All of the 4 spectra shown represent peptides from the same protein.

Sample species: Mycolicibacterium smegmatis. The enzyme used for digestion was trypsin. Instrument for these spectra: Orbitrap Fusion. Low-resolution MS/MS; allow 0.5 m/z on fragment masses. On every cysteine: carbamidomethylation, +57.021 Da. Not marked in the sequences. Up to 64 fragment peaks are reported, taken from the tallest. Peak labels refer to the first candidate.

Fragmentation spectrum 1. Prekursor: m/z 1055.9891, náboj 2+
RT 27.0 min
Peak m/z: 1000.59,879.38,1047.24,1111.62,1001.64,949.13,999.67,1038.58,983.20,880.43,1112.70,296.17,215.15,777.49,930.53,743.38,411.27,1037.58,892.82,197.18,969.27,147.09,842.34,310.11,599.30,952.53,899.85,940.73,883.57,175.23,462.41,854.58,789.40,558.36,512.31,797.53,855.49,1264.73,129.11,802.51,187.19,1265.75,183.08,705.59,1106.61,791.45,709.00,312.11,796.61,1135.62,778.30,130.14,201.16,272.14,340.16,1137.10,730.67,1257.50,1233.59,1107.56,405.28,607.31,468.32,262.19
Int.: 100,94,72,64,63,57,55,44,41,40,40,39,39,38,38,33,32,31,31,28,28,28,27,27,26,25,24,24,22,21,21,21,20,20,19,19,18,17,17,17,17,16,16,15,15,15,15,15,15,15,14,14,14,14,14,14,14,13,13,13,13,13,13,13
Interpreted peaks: 129.11 -> y1-H2O; 147.09 -> y1; 187.19 -> a2; 197.18 -> b2-H2O; 215.15 -> b2; 296.17 -> b3-H2O; 310.11 -> y2; 411.27 -> y3; 512.31 -> y4; 558.36 -> b5; 599.30 -> y5; 777.49 -> y13²⁺; 854.58 -> y7; 949.13 -> y16²⁺; 952.53 -> y8-NH3; 983.20 -> b17²⁺; 999.67 -> y17²⁺; 1047.24 -> p-H2O²⁺; 1106.61 -> y9; 1107.56 -> y9 iso1; 1257.50 -> b11; 1264.73 -> y11; 1265.75 -> y11 iso1
Best match: ITVEDCEGTHDRVSTTYK (confidence 0.99)

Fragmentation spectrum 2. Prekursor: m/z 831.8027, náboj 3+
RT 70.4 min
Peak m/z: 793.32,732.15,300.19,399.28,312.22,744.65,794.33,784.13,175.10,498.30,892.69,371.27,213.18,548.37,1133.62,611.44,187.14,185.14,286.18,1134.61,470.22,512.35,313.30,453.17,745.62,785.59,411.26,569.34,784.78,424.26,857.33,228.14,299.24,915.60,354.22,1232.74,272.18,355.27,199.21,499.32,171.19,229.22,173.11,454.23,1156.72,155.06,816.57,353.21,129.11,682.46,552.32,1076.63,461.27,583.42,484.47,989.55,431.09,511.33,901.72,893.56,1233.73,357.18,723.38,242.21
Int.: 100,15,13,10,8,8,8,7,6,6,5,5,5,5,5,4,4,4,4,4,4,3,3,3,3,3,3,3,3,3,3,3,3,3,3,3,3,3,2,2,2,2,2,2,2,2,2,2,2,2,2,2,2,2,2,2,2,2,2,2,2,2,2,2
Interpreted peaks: 175.10 -> y1; 187.14 -> b2; 272.18 -> a3; 300.19 -> b3; 312.22 -> y2; 371.27 -> a4; 399.28 -> b4; 411.26 -> y3; 498.30 -> b5; 499.32 -> b5 iso1; 548.37 -> y4; 552.32 -> b12²⁺; 583.42 -> a6; 611.44 -> b6; 682.46 -> a7; 732.15 -> y22³⁺; 744.65 -> y14²⁺; 793.32 -> y15²⁺; 892.69 -> y18²⁺; 1076.63 -> y9; 1133.62 -> y10; 1134.61 -> y10 iso1; 1232.74 -> y11; 1233.73 -> y11 iso1
Best match: GELVVIVAGAPPGTVGSTNLIHVHR (confidence 0.99)

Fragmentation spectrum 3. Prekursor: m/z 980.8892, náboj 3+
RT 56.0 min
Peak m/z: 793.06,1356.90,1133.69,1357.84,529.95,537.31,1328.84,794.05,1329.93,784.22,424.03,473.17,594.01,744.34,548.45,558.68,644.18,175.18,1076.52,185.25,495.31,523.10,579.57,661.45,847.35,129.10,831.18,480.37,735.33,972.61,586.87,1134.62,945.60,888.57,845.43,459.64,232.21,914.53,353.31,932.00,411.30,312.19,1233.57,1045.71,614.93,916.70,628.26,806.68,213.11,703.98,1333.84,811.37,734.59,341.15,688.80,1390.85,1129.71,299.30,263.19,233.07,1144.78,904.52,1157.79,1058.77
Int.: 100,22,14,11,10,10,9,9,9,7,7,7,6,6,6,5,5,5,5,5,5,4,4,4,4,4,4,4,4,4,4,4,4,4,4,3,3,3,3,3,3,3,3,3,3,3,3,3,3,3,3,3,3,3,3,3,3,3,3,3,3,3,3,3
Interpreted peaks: 175.18 -> y1; 312.19 -> y2; 411.30 -> y3; 495.31 -> y8²⁺; 529.95 -> b9²⁺; 548.45 -> y4; 614.93 -> b11²⁺; 661.45 -> y5; 793.06 -> y15²⁺; 888.57 -> y7; 904.52 -> b18²⁺; 945.60 -> b8; 972.61 -> y8-NH3; 1058.77 -> b9; 1133.69 -> y10; 1134.62 -> y10 iso1; 1157.79 -> b10; 1328.84 -> a13; 1333.84 -> y12; 1356.90 -> b13; 1357.84 -> b13 iso1; 1390.85 -> y13
Best match: YKRGELVVIVAGAPPGTVGSTNLIHVHR (confidence 0.99)

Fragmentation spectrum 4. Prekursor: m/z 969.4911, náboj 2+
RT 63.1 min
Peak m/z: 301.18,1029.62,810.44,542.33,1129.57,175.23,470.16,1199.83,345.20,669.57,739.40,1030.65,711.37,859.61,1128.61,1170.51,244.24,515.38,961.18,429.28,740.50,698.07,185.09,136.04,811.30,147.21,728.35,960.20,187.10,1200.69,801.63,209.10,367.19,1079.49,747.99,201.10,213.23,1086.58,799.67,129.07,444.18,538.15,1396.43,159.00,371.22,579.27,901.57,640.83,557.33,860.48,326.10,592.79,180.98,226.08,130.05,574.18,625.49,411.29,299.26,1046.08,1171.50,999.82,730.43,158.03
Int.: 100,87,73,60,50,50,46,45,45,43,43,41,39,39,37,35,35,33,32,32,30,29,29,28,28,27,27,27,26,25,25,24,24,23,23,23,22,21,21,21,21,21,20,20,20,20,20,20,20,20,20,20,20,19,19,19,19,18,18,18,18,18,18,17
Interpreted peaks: 129.07 -> y1-H2O; 147.21 -> y1; 244.24 -> y2; 301.18 -> y3; 345.20 -> b4; 411.29 -> y4-H2O; 429.28 -> y4; 444.18 -> b5; 515.38 -> y10²⁺; 542.33 -> y5; 728.35 -> y7; 739.40 -> b8; 747.99 -> y15²⁺; 810.44 -> b9; 811.30 -> b9 iso1; 859.61 -> y8; 860.48 -> y8 iso1; 1029.62 -> y10; 1030.65 -> y10 iso1; 1079.49 -> b12; 1128.61 -> y11; 1199.83 -> y12; 1200.69 -> y12 iso1
Best match: AASDVTGHAVGIMADLQGPK (confidence 0.99)

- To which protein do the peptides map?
  Pyruvate kinase (pyk, I7GAS3).

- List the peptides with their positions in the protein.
  AASDVTGHAVGIMADLQGPK (53-72), ITVEDCEGTHDRVSTTYK (93-110), YKRGELVVIVAGAPPGTVGSTNLIHVHR (439-466), GELVVIVAGAPPGTVGSTNLIHVHR (442-466).

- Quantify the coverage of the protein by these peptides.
  Covered: 66 of 472 residues = 14%.